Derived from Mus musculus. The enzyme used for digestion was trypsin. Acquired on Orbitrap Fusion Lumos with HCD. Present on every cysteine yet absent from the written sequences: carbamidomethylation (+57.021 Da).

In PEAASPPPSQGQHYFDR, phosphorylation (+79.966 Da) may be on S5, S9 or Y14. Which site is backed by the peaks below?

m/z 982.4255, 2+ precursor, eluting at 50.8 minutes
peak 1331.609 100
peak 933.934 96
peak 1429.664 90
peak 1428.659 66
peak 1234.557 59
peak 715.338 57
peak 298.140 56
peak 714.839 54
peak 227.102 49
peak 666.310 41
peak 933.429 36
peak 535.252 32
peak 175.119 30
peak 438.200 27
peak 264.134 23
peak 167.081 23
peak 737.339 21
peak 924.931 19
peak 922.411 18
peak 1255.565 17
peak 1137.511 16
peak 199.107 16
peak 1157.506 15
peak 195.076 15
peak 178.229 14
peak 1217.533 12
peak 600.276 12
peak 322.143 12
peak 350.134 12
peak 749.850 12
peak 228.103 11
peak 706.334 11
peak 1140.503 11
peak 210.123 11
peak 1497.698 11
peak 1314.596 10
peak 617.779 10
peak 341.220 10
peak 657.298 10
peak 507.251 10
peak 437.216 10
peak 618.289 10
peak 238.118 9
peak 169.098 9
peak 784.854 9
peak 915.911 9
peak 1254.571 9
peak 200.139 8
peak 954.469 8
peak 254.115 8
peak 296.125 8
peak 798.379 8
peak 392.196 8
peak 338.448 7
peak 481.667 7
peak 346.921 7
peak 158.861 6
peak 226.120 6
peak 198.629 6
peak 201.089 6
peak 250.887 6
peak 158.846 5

Ion evidence (y10+ at 1234.557, y11+ at 1331.609 and y12+ at 1428.659) fits S5, not S9. Compatible with y10+ at 1234.557, y11+ at 1331.609 and y12+ at 1428.659: S5. Not compatible: Y14. Modified at S5: PEAAS(+79.97)PPPSQGQHYFDR.

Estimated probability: 0.99
Marked peaks: 175.119 [y1+], 199.107 [a2+], 201.089 [EA internal], 227.102 [b2+], 298.140 [b3+], 437.216 [y3+], 438.200 [b5-H3PO4+], 535.252 [b6-H3PO4+], 600.276 [y4+], 617.779 [y10++], 657.298 [y11-H2O++], 666.310 [y11++], 706.334 [y12-NH3++], 714.839 [y12++], 715.338 [b14-H3PO4++], 737.339 [y5+], 784.854 [y14-H3PO4++], 922.411 [y7+], 933.429 [p-H3PO4++], 1137.511 [y9+], 1217.533 [y10-NH3+], 1234.557 [y10+], 1314.596 [y11-NH3+], 1331.609 [y11+], 1428.659 [y12+], 1429.664 [b14-H3PO4+], 1497.698 [y13-H3PO4+]